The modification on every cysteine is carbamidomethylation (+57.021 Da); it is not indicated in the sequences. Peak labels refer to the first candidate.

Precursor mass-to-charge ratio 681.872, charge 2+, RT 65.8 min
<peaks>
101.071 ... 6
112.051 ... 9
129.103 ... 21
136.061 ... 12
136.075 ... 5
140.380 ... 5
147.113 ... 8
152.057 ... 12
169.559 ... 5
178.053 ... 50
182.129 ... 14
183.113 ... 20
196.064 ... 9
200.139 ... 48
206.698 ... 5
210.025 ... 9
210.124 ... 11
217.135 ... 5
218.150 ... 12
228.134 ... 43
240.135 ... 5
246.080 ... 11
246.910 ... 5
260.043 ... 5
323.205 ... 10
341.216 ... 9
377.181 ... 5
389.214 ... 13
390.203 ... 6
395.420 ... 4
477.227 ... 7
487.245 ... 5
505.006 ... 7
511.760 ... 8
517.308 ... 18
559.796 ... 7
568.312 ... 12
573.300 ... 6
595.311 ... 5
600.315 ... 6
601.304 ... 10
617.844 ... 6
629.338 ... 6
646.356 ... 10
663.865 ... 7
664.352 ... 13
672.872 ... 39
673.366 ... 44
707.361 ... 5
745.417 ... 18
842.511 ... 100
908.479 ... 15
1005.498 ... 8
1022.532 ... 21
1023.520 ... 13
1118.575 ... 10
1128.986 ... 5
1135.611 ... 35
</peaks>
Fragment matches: 101.071 a1 | 129.103 y1-H2O | 136.075 immonium Y | 147.113 y1 | 200.139 a2 | 210.124 b2-H2O | 218.150 y2 | 228.134 b2 | 323.205 b3-H2O | 341.216 b3 | 377.181 internal NYV | 389.214 y4 | 511.760 y9²⁺ | 517.308 y5 | 559.796 y10-NH3²⁺ | 568.312 y10²⁺ | 573.300 b10²⁺ | 600.315 b5-H2O | 601.304 b5-NH3 | 617.844 y11²⁺ | 646.356 y6 | 672.872 p-H2O²⁺ | 673.366 p-NH3²⁺ | 745.417 y7 | 908.479 y8 | 1005.498 y9-NH3 | 1022.532 y9 | 1118.575 y10-NH3 | 1135.611 y10
Assignment: QVLNYVEKGNAK
Match confidence: near certain, 99%
Theoretical neutral mass: 1361.7303 Da
Explained intensity: 56%
Backbone bonds with an ion: 10 of 11
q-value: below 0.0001
Order taken from the database: G9-N10

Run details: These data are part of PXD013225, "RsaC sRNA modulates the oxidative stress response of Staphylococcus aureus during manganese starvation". The sample under study is from Staphylococcus aureus. Sample conditions: material: cytoplasmic proteins; method: label-free nanoLC-MS/MS. Digestion enzyme: trypsin.